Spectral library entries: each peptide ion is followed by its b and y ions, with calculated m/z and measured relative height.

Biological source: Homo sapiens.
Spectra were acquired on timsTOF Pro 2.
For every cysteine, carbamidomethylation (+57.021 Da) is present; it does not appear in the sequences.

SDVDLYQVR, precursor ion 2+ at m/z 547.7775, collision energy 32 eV
<peaks>
274.1874:74.02 <y2>,
302.1347:72.36 <b3>,
402.2459:50.83 <y3>,
417.1616:86.18 <b4>,
565.3093:100.00 <y4>,
678.3933:80.66 <y5>,
793.4203:58.01 <y6>,
892.4887:89.50 <y7>
</peaks>

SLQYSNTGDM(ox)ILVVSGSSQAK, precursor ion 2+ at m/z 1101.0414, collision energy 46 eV
<peaks>
201.1234:58.54 <b2>,
329.1819:97.71 <b3>,
433.2405:5.68 <y4>,
492.2453:100.00 <b4>,
577.2940:80.13 <y6>,
664.3260:82.37 <y7>,
693.3203:61.38 <b6>,
763.3945:82.37 <y8>,
794.3679:56.25 <b7>,
851.3893:63.62 <b8>,
862.4629:63.09 <y9>,
975.5469:42.60 <y10>,
1113.4517:73.29 <b10>,
1226.5358:27.83 <b11>,
1235.6664:47.17 <y12>,
1339.6199:36.35 <b12>
</peaks>

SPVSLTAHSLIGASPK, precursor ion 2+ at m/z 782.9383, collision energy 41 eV
<peaks>
244.1656:61.38 <y2>,
284.1605:51.86 <b3>,
331.1976:97.95 <y3>,
371.1925:48.49 <b4>,
402.2347:37.62 <y4>,
459.2562:76.61 <y5>,
484.2766:46.44 <b5>,
572.3402:36.28 <y6>,
585.3243:46.44 <b6>,
656.3614:21.35 <b7>,
685.4243:80.32 <y7>,
772.4564:54.93 <y8>,
793.4203:41.70 <b8>,
880.4523:29.15 <b9>,
909.5153:45.09 <y9>,
980.5524:100.00 <y10>,
993.5364:10.85 <b10>,
1081.6000:55.91 <y11>,
1106.6205:51.51 <b11>,
1194.6841:52.54 <y12>,
1234.6790:31.52 <b13>,
1281.7162:27.47 <y13>,
1321.7111:48.49 <b14>,
1380.7845:28.12 <y14>
</peaks>

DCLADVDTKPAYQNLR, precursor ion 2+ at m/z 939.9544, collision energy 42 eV
<peaks>
288.2030:100.00 <y2>,
389.1489:70.65 <b3>,
530.3045:86.67 <y4>,
575.2130:63.33 <b5>,
764.4050:35.33 <y6>,
789.3083:98.68 <b7>,
861.4577:72.66 <y7>,
890.3560:66.65 <b8>,
989.5527:22.67 <y8>,
1018.4510:75.98 <b9>,
1090.6003:39.99 <y9>
</peaks>

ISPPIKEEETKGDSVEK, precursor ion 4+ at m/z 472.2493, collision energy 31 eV
<peaks>
432.2271:100.00 <y8²⁺>,
462.2558:42.80 <y4>,
512.2715:83.64 <b9²⁺>,
561.2697:86.04 <y10²⁺>,
634.3043:48.07 <y6>,
689.8384:76.90 <y12²⁺>,
746.3805:90.87 <y13²⁺>,
762.3992:56.25 <y7>,
794.9069:12.02 <y14²⁺>,
863.4469:83.15 <y8>,
992.4895:76.46 <y9>,
1121.5321:47.61 <y10>,
1250.5747:69.73 <y11>
</peaks>

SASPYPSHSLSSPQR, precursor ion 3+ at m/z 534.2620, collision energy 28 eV
<peaks>
343.1612:41.72 <b4>,
400.2303:28.81 <y3>,
487.2623:38.40 <y4>,
548.2807:58.30 <y10²⁺>,
574.2944:38.40 <y5>,
629.8124:53.96 <y11²⁺>,
649.8042:39.06 <b13²⁺>,
678.3387:100.00 <y12²⁺>,
687.3784:33.45 <y6>,
721.8548:33.76 <y13²⁺>,
774.4105:21.19 <y7>,
1095.5542:23.18 <y10>
</peaks>

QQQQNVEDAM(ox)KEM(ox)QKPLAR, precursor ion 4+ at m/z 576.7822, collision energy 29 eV
<peaks>
257.1244:91.55 <b2>,
456.2929:87.01 <y4>,
558.8134:22.08 <y9²⁺>,
584.3879:53.91 <y5>,
627.2845:57.81 <b5>,
712.4464:100.00 <y6>,
725.3630:84.42 <y12²⁺>,
726.3529:77.93 <b6>,
789.8843:94.14 <y13²⁺>,
960.4693:46.09 <y16²⁺>,
988.5244:38.31 <y8>
</peaks>

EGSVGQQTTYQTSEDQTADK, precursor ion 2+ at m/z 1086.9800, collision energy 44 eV
<peaks>
434.2245:63.57 <y4>,
558.2518:100.00 <b6>,
562.2831:67.63 <y5>,
677.3101:35.25 <y6>,
686.3104:83.84 <b7>,
787.3581:75.15 <b8>,
888.4058:68.80 <b9>,
994.4324:95.36 <y9>,
1051.4691:53.76 <b10>,
1122.4910:58.40 <y10>,
1179.5277:47.39 <b11>,
1285.5543:81.49 <y11>,
1386.6019:60.11 <y12>
</peaks>

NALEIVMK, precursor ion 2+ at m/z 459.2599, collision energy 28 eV
<peaks>
278.1533:100.00 <y2>,
299.1714:84.91 <b3>,
377.2217:82.86 <y3>,
490.3058:75.49 <y4>,
619.3484:56.74 <y5>,
640.3665:56.35 <b6>,
732.4324:95.12 <y6>,
803.4695:63.67 <y7>
</peaks>

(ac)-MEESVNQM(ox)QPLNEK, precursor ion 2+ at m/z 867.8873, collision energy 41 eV
<peaks>
276.1554:53.22 <y2>,
303.1009:39.48 <b2>,
390.1983:76.42 <y3>,
432.1435:47.22 <b3>,
503.2824:25.76 <y4>,
519.1755:66.11 <b4>,
600.3351:100.00 <y5>,
728.3937:57.96 <y6>,
732.2869:36.47 <b6>,
860.3455:54.49 <b7>,
875.4291:52.34 <y7>,
1003.4877:50.63 <y8>,
1007.3809:43.77 <b8>,
1117.5306:52.34 <y9>,
1135.4395:32.62 <b9>,
1216.5990:56.64 <y10>,
1303.6311:33.06 <y11>
</peaks>